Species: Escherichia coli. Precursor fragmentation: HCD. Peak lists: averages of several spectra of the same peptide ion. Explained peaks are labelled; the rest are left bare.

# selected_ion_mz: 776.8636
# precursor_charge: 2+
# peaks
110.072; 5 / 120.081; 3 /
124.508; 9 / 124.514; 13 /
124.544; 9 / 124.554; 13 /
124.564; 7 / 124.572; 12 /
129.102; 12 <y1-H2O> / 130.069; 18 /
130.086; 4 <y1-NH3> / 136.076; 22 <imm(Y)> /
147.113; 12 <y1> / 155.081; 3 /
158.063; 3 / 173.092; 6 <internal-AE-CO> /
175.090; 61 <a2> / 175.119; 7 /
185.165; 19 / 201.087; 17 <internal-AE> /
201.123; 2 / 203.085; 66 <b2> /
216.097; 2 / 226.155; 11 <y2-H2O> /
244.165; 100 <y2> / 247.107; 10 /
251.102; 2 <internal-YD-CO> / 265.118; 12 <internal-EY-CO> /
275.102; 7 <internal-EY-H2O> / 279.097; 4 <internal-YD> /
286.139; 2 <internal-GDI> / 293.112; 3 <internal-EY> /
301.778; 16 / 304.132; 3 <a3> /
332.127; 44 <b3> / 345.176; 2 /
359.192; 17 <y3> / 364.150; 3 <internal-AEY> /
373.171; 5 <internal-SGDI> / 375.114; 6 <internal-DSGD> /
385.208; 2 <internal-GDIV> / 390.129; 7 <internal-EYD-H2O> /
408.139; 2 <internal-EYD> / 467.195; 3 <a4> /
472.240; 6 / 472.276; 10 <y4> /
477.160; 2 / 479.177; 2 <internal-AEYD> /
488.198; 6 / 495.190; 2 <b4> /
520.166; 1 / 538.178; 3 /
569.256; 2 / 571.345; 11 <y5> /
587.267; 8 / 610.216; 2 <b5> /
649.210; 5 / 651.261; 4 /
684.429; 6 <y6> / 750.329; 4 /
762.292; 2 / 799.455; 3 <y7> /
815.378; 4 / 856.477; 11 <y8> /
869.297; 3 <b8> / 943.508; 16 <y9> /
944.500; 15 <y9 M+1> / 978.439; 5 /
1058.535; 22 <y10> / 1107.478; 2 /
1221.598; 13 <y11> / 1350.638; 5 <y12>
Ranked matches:
1. MAEYDSGDIVIDPK (very strong)
Modified residues: none | Molecular formula: C67H105N15O25S | Matched intensity: 73% | Cleavages seen: 12 of 13 | Protein match: NAD-capped RNA hydrolase NudC (nudC, P32664) | Protein's organism: Escherichia coli